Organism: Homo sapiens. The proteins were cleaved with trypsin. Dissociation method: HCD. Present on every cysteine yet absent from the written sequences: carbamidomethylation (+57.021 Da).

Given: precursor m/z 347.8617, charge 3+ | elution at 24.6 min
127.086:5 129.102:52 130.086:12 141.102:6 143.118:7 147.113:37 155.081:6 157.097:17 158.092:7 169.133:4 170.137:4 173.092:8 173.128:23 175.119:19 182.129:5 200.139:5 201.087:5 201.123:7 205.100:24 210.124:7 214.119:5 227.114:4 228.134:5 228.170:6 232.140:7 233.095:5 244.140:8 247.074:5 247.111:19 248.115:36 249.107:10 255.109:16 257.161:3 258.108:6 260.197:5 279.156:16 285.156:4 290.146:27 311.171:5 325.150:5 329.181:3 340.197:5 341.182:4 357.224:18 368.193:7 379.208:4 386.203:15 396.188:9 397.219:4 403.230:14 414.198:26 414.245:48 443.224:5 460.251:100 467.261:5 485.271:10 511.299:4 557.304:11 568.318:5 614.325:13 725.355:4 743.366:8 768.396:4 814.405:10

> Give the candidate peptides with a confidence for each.
VKAEGPGLN(+0.98)R - secure, 99%

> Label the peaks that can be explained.
y1+ +R (175.119), y2+ +N(+0.98) (290.146), y3+ +L (403.230), y4+ +G (460.251), y5+ +P (557.304), y5++ (279.156), y6+ +G (614.325), y7+ +E (743.366), y8+ +A (814.405), b2+ +VK (228.170), b5+ +AEG (485.271), y1-NH3+ (158.092), y3-NH3+ (386.203), y4-NH3+ (443.224), y7-H2O+ (725.355), b3-H2O++ (141.102), b5-H2O+ (467.261), b7-H2O++ (311.171), int AEG (258.108), int KAE (329.181)